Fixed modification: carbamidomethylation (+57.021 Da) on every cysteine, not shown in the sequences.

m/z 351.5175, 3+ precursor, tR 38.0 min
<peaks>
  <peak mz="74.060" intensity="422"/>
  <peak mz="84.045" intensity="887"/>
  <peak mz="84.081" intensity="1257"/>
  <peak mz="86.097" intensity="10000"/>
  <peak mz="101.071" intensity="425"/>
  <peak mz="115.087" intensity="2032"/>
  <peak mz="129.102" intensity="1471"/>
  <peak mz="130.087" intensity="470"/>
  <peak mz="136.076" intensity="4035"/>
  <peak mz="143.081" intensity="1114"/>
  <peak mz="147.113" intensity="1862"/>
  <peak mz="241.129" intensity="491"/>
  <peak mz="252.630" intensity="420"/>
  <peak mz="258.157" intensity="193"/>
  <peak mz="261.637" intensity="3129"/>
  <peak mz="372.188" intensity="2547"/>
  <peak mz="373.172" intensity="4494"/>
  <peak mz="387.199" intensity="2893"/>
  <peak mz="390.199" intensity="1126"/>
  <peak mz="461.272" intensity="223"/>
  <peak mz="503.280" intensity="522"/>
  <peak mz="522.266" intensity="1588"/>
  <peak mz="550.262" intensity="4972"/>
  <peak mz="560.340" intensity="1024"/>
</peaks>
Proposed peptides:
* TREYLQDK - secure, 99%
Elemental formula: C45H73N13O16
Precursor mass error: +0.8 ppm
Matched intensity: 83%
Bond coverage: 5 of 7
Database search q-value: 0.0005
Species: Pseudomonas putida
Neutral mass: 1051.531 Da
Order not shown by the fragments: T1-R2, Q6-D7
Fragment ions:
  74.060 y1 2+
  84.045 E-H2O immonium
  84.081 K-NH3 immonium
  86.097 L/I immonium
  101.071 Q immonium
  129.102 y1-H2O
  130.087 y1-NH3
  136.076 Y immonium
  147.113 y1
  241.129 b2-NH3
  258.157 b2
  372.188 y3-H2O
  373.172 y3-NH3
  387.199 b3
  390.199 y3
  503.280 y4
  522.266 a4
  550.262 b4

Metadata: The sample analysed here came from Pseudomonas putida KT2440. Sample details: strain: PaW85 (KT2440 isogenic); material: whole cells; genotype: wild type; medium: M9 glucose + casamino acids; time: mid-log phase. Protein digestion was performed with trypsin. The measurements were made on LTQ Orbitrap XL.